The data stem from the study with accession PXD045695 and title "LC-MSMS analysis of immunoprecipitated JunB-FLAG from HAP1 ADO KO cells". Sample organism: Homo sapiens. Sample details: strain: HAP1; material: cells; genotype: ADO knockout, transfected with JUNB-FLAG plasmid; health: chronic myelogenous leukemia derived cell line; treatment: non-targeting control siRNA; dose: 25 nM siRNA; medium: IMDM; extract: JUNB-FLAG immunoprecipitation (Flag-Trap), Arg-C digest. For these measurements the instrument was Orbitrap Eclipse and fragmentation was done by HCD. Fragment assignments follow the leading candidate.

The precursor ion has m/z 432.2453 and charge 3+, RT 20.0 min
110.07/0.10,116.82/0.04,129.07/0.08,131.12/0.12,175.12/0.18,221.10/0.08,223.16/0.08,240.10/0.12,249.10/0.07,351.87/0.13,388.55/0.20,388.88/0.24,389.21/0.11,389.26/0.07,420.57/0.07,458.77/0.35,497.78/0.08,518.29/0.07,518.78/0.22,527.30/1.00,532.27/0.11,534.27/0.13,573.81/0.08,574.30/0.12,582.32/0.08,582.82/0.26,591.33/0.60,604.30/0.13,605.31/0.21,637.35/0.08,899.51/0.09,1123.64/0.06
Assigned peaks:
  175.12 y_1
  389.26 y_3
  518.29 y_4
  458.77 y_7++
  527.30 y_8++
  351.87 y_8+++
  591.33 y_9++
  899.51 y_7-NH3
  518.78 y_8-NH3++
  582.32 y_9-H2O++
  582.82 y_9-NH3++
  604.30 b_5-NH3
  110.07 immonium H
Proposed peptides:
  IQHLEREITR | firm
Modified residues: none
Bonds covered: 6 of 9
Organism: Homo sapiens
Residues whose order the peaks leave open: L4-R6, I8-T9